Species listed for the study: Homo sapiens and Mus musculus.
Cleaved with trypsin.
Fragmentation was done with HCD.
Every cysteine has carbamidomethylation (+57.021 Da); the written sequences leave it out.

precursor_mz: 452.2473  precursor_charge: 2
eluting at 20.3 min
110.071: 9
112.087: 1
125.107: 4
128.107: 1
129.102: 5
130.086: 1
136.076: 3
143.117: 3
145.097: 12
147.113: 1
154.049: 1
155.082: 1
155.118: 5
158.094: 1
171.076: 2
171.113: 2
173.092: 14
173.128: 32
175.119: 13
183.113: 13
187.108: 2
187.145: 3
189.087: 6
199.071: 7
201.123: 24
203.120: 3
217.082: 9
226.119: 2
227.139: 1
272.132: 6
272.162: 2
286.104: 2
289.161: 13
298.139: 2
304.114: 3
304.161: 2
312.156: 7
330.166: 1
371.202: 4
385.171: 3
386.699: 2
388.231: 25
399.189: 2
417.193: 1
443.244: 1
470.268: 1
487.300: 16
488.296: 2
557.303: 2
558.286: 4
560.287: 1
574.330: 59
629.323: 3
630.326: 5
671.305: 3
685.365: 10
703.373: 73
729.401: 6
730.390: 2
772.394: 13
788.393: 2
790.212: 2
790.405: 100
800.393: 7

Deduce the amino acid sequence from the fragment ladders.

The 2+ precursor at m/z 452.2473 corresponds to a neutral mass of 902.480 Da.

Reading from the C-terminal end, the y series starts at water plus a proton (19.018):
y1 175.119: +156.101 = R
y2 289.161: +114.042 = N
y3 388.231: +99.070 = V
y4 487.300: +99.069 = V
y5 574.330: +87.030 = S
y6 703.373: +129.043 = E
y7 790.405: +87.032 = S
From the end of the y ladder to the whole peptide (MH+): 113.08 = L/I

Take a proton (1.007) as the start and read the b series from the N-terminus:
b2 201.123: +200.116 = a gap that may be L/I + S, or T + V (this step gives no order)
b3 330.166: +129.043 = E
b4 417.193: +87.027 = S

Sequence matched: LSESVVNR (theoretical mass 902.482 Da). Caveat: nothing in these steps tells L from I.

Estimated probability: 0.99
Peak annotations:
112.087,Imm-R-NH3
158.094,y1-NH3
173.128,a2
175.119,y1
183.113,b2-H2O
187.108,int(SV)
189.087,int(SE-CO)
199.071,int(SE-H2O)
201.123,b2
217.082,int(SE)
272.132,y2-NH3
286.104,int(SES-H2O)
289.161,y2
304.114,int(SES)
312.156,b3-H2O
330.166,b3
371.202,y3-NH3
386.699,y7-H2O(2+)
388.231,y3
399.189,b4-H2O
417.193,b4
443.244,p-H2O(2+)
470.268,y4-NH3
487.300,y4
557.303,y5-NH3
574.330,y5
685.365,y6-H2O
703.373,y6
772.394,y7-H2O
790.405,y7